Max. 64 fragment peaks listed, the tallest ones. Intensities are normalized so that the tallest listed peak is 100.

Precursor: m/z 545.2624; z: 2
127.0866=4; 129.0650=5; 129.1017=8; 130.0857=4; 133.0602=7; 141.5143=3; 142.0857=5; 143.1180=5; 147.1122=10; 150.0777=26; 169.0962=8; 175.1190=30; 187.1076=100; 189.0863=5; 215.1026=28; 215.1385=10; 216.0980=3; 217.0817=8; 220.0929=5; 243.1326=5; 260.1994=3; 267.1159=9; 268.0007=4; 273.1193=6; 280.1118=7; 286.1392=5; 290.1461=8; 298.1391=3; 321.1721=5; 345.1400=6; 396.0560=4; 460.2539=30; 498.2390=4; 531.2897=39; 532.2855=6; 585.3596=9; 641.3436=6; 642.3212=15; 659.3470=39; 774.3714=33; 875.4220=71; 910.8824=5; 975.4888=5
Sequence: DVTDQAGIDR [high]
Modifications: none; Elemental formula: C43H72N14O19; Calculated monoisotopic mass: 1088.5098 Da; Precursor error: +0.4 ppm; Explained intensity: 73%; Cleavages seen: 7 of 9; Residues whose order the peaks leave open: D1-V2, G7-I8
Identified fragments:
- 129.07: internal AG
- 175.12: y1
- 187.11: a2
- 189.09: internal TD-CO
- 215.10: b2
- 217.08: internal TD
- 273.12: y2-NH3
- 286.14: internal GID
- 290.15: y2
- 298.14: b3-H2O
- 321.17: y6-H2O++
- 345.14: internal TDQ
- 460.25: y4
- 531.29: y5
- 642.32: y6-NH3
- 659.35: y6
- 774.37: y7
- 875.42: y8

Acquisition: Proteolytic enzyme: trypsin. Setup: Q Exactive HF, HCD.